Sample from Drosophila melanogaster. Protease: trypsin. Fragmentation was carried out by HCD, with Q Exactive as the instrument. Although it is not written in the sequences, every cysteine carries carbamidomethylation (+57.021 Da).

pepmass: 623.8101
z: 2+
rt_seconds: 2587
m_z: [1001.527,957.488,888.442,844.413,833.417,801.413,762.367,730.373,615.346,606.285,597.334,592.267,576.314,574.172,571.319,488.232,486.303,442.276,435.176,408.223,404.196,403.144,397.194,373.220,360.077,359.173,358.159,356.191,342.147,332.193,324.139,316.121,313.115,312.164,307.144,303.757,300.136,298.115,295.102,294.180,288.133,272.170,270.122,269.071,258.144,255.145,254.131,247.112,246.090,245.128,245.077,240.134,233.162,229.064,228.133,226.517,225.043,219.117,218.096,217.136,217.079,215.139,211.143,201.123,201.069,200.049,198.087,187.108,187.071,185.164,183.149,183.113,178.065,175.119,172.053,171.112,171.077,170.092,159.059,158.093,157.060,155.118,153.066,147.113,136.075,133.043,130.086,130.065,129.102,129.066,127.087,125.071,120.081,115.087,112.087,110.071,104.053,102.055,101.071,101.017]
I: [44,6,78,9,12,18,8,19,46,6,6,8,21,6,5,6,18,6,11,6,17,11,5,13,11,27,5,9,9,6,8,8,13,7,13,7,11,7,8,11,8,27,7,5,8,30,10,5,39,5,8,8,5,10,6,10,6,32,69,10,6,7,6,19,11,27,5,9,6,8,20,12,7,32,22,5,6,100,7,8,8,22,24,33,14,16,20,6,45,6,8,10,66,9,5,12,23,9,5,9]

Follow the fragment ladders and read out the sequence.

Given a precursor m/z of 623.8101 and a charge of 2+, the neutral mass equals 1245.606 Da.

Beginning at water plus a proton (19.018), read the y ions from the C-terminus:
y1 175.119: +156.101 = R
y2 272.170: +97.051 = P
y3 373.220: +101.050 = T
y4 486.303: +113.083 = L/I
y5 615.346: +129.043 = E
y6 730.373: +115.027 = D
y7 801.413: +71.040 = A
y8 888.442: +87.029 = S
y9 1001.527: +113.085 = L/I
From the last y ion up to MH+: 245.09 = tentatively M + N, order unknown

b ladder (N-terminus first), start = proton (1.007):
b2 246.090: +245.083 = tentatively M + N, order unknown
b3 359.173: +113.083 = L/I

From these steps alone: {245.083}LSADELTPR. L stands for leucine or isoleucine, which have the same mass.

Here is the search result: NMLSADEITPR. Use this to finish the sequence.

- NM: calculated 245.083, observed 245.083
Total: 1245.602 Da calculated, 1245.606 Da from the precursor.

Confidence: secure, 99%
Fragment annotation: {"888.442": "y8", "218.096": "a2", "615.346": "y5", "1001.527": "y9", "246.090": "b2", "175.119": "y1", "255.145": "y2-NH3", "272.170": "y2", "359.173": "b3", "104.053": "imm M", "730.373": "y6", "486.303": "y4", "801.413": "y7", "373.220": "y3", "403.144": "internal-SADE", "229.064": "b2-NH3", "102.055": "imm E", "356.191": "y3-NH3", "342.147": "b3-NH3", "158.093": "y1-NH3", "597.334": "y5-H2O", "112.087": "imm R-NH3", "358.159": "internal-DEI"}